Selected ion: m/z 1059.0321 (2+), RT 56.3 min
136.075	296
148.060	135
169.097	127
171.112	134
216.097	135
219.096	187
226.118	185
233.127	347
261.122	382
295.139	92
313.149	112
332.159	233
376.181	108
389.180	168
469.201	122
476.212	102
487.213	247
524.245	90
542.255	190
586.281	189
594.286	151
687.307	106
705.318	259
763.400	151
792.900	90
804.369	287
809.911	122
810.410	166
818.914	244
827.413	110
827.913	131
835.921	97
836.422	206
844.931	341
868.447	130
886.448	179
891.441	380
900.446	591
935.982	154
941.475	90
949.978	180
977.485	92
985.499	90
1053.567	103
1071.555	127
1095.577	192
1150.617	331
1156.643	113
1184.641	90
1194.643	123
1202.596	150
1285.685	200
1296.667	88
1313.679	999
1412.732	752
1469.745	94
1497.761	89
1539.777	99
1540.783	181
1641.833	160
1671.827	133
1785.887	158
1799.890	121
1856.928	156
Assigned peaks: immonium Y 136.075 | y1+ 148.060 | PA internal 169.097 | VA internal 171.112 | SQ internal 216.097 | y2+ 219.096 | QP internal 226.118 | a2+ 233.127 | b2+ 261.122 | PAGS internal 313.149 | b3+ 332.159 | b4+ 389.180 | b5+ 476.212 | PSSSQ internal 487.213 | PAGSTQ internal 542.255 | PSSSQV internal 586.281 | b7-H2O+ 687.307 | b7+ 705.318 | b15++ 792.900 | y8+ 804.369 | b16-H2O++ 827.413 | b16-H2O++ isotope 827.913 | b16++ 836.422 | b17-H2O++ 891.441 | b17++ 900.446 | b18-NH3++ 941.475 | b18++ 949.978 | y19++ 977.485 | b19++ 985.499 | b10+ 1071.555 | a11+ 1156.643 | b11+ 1184.641 | y11+ 1202.596 | a12+ 1285.685 | b12+ 1313.679 | y13+ 1412.732 | b14+ 1497.761 | y14+ 1540.783 | y15+ 1641.833 | b16+ 1671.827 | y17+ 1785.887 | b17+ 1799.890 | y18+ 1856.928
Peptide: YPAGSTQPIRIEPSSSQVAE (confident)
PTMs: none | Precursor error: +2.8 ppm | Explained intensity: 74% | Backbone bonds with an ion: 17 of 19 | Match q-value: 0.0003 | Species: Homo sapiens | Stretches of unproven order: P8-I9, P13-S14

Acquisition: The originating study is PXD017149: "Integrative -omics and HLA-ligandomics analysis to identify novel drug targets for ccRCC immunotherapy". Sampled organism(s): Homo sapiens. Sample details: material: tumor tissue; clinical group: clear cell renal cell carcinoma; extract: HLA class II peptides (Tü39 and L243 immunoprecipitation). The peptides were analyzed without enzymatic digestion. Run on LTQ Orbitrap, fragmented with HCD.